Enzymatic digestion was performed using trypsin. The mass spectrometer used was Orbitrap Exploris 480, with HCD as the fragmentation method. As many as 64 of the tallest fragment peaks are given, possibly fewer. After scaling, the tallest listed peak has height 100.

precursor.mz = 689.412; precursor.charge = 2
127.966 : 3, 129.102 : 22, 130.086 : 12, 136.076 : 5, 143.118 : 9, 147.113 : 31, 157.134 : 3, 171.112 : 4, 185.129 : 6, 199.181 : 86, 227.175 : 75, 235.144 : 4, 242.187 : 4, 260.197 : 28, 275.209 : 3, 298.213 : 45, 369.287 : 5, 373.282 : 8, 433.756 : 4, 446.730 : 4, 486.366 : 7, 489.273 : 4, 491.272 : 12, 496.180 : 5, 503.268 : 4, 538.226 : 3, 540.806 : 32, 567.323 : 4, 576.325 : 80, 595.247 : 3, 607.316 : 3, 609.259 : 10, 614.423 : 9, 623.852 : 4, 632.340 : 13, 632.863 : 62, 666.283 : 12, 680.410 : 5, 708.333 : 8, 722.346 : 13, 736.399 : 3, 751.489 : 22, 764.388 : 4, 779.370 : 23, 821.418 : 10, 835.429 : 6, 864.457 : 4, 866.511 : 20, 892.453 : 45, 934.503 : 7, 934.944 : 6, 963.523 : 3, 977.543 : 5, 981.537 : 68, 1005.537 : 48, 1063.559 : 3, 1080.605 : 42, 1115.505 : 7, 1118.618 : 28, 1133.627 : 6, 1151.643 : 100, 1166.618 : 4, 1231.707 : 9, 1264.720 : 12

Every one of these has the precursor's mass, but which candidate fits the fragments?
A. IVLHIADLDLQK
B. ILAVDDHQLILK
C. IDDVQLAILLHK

ILAVDDHQLILK, listed as B.

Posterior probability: 99%
Assignments: 129.102 [y1-H2O], 130.086 [y1-NH3], 143.118 [internal AV-CO], 147.113 [y1], 157.134 [internal LA-CO], 171.112 [internal AV], 185.129 [internal LA], 199.181 [a2], 227.175 [b2], 242.187 [y2-H2O], 260.197 [y2], 298.213 [b3], 373.282 [y3], 433.756 [y7^2+], 446.730 [b8^2+], 486.366 [y4], 491.272 [y8^2+], 496.180 [internal DDHQ], 503.268 [b9^2+], 540.806 [y9^2+], 567.323 [y10-H2O^2+], 576.325 [y10^2+], 614.423 [y5], 632.863 [y11^2+], 680.410 [p-H2O^2+], 736.399 [a7], 751.489 [y6], 764.388 [b7], 864.457 [a8], 866.511 [y7], 892.453 [b8], 963.523 [y8-H2O], 977.543 [a9], 981.537 [y8], 1005.537 [b9], 1080.605 [y9], 1118.618 [b10], 1133.627 [y10-H2O], 1151.643 [y10], 1231.707 [b11], 1264.720 [y11]